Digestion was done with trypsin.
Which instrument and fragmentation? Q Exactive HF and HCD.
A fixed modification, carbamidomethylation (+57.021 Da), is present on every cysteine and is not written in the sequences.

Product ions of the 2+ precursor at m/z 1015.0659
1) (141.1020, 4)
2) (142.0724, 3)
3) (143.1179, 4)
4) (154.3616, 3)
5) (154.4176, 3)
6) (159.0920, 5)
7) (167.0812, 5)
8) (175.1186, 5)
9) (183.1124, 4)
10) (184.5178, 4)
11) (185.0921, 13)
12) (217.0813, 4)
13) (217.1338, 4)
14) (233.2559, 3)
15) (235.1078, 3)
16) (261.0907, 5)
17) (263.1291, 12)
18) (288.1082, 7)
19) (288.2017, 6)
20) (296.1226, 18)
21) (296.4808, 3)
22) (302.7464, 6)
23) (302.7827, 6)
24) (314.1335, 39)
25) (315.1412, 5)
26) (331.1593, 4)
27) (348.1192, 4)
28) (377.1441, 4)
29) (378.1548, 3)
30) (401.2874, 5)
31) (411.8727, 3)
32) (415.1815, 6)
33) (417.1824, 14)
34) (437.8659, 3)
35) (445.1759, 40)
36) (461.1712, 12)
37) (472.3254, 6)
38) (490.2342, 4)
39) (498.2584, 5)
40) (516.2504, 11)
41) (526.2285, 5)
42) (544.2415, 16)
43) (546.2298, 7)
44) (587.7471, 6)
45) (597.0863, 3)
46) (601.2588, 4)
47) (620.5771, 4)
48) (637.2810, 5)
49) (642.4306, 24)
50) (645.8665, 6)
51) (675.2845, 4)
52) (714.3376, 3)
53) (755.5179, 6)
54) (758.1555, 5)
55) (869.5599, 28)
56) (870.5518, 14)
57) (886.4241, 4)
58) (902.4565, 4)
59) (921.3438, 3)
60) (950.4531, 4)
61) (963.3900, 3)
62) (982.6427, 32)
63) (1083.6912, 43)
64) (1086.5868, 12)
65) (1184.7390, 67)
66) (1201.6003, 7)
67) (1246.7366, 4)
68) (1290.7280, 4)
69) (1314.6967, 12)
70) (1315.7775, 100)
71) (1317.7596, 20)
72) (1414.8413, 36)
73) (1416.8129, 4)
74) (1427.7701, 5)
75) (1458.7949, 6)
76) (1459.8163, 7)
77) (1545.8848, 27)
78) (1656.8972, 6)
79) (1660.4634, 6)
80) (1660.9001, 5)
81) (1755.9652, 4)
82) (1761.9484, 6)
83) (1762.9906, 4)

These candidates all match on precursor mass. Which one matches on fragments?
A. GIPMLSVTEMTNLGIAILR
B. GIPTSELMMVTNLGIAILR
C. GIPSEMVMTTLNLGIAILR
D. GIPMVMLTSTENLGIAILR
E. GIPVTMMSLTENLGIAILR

C, namely GIPSEMVMTTLNLGIAILR. The counts of b and y ions that match are 8 for A, 9 for B, 14 for C, 8 for D and 8 for E.

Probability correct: 99%
Fragment annotation:
- y12, 1315.78
- y11, 1184.74
- y10, 1083.69
- int(PSEM), 445.18
- int(PSE), 314.13
- y13, 1414.84
- y9, 982.64
- y8, 869.56
- y14, 1545.88
- y6, 642.43
- int(PSE-H2O), 296.12
- int(PSEMV), 544.24
- int(PS), 185.09
- y7, 755.52
- y2, 288.20
- y4, 472.33
- y16, 1761.95
- int(EM), 261.09
- y3, 401.29
- int(PS-H2O), 167.08
- y1, 175.12
- a2, 143.12
- int(SE), 217.08
- int(PSEMVM), 675.28